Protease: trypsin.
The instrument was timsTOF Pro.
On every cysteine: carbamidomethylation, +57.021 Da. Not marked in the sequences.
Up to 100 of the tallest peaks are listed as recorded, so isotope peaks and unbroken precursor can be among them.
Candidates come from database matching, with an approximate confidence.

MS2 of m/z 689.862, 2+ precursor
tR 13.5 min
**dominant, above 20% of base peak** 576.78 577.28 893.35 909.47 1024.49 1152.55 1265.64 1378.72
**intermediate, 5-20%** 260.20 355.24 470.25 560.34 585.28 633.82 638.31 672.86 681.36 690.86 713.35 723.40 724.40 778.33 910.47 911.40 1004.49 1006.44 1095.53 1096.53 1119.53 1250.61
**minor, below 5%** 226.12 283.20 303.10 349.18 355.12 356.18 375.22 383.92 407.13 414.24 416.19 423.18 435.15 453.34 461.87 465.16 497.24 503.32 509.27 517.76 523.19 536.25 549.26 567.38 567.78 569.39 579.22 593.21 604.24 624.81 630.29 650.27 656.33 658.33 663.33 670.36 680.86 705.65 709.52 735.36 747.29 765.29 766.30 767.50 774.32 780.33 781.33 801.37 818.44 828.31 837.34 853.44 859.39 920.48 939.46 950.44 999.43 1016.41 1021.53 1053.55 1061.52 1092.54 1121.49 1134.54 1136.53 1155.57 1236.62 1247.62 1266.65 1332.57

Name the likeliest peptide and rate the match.
LLGADGEYGKDLK
Probability correct: 99%
Runners-up: n/a

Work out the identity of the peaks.
260.20 (y2), 349.18 (int YGK), 355.24 (b4), 375.22 (y3), 465.16 (int DGEY), 503.32 (y4), 509.27 (b6-H2O), 560.34 (y5), 567.78 (y11-H2O 2+), 576.78 (y11 2+), 624.81 (y12-NH3 2+), 638.31 (b7-H2O), 656.33 (b7), 680.86 (precursor-H2O 2+), 681.36 (precursor-NH3 2+), 723.40 (y6), 724.40 (y6 isotope), 801.37 (b8-H2O), 909.47 (y8), 910.47 (y8 isotope), 1004.49 (b10), 1024.49 (y9), 1095.53 (y10), 1119.53 (b11), 1134.54 (y11-H2O), 1152.55 (y11), 1247.62 (y12-H2O), 1265.64 (y12), 1266.65 (y12 isotope), 1378.72 (precursor)

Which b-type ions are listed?
b4, b7, b10 and b11.

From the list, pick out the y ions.
y2, y3, y4, y5, y6, y8, y9, y10, y11 and y12.

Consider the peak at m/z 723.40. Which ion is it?
For m/z 723.40, the assignment is y6: the last 6 residues (YGKDLK), charge 1+.